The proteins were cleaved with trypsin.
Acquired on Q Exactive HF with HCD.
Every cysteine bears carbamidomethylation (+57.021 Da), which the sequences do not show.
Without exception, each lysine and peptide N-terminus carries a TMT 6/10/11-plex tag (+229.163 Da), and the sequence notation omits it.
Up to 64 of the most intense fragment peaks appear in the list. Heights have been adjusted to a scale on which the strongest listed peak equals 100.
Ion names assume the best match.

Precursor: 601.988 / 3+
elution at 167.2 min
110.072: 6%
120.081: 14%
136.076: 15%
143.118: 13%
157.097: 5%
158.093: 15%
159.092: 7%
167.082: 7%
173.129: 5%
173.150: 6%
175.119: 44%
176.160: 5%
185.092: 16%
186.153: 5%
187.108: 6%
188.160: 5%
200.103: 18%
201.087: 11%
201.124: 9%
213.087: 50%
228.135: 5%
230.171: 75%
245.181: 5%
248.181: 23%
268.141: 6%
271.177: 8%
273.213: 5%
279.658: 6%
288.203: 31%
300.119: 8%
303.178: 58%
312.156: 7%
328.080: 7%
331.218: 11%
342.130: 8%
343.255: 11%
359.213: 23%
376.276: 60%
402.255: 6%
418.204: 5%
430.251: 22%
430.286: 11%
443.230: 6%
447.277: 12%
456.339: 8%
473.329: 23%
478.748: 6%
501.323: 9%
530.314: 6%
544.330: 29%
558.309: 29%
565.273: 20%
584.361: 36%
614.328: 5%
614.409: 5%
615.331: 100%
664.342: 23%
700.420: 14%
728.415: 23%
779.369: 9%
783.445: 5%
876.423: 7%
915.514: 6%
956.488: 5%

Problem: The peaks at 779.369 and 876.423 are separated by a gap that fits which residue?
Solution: Gap 97.054: proline (P), residue mass 97.053.

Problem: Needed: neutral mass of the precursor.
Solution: By the relation M = (m/z − 1.00728) × 3, M is 1802.942 Da.

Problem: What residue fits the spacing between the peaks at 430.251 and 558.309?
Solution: The separation is 128.058, consistent with glutamine (Q) at residue mass 128.059.

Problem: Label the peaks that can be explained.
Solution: {"y1 +R": 175.119, "y3 +GA": 303.178, "y4 +D": 418.204, "y5 +F": 565.273, "y6 +V": 664.342, "y7 +D": 779.369, "y8 +P": 876.423, "b1 +E": 359.213, "b2 +A": 430.251, "b3 +Q": 558.309, "b4 +G": 615.331, "b5 +I": 728.415, "y1-17": 158.093, "a1": 331.218, "a2": 402.255, "a3": 530.314, "a5": 700.420, "int SPD": 300.119, "int PDV": 312.156, "immonium F": 120.081, "whole tag": 230.171}

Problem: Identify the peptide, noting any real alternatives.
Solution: EAQGILSPDVFDGAR, 99%

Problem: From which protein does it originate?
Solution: Uncharacterized protein (EHUX00137_LOCUS26034, A0A7S3SSK6), residues 55 to 69 (not unique: other genes encoding it, 1).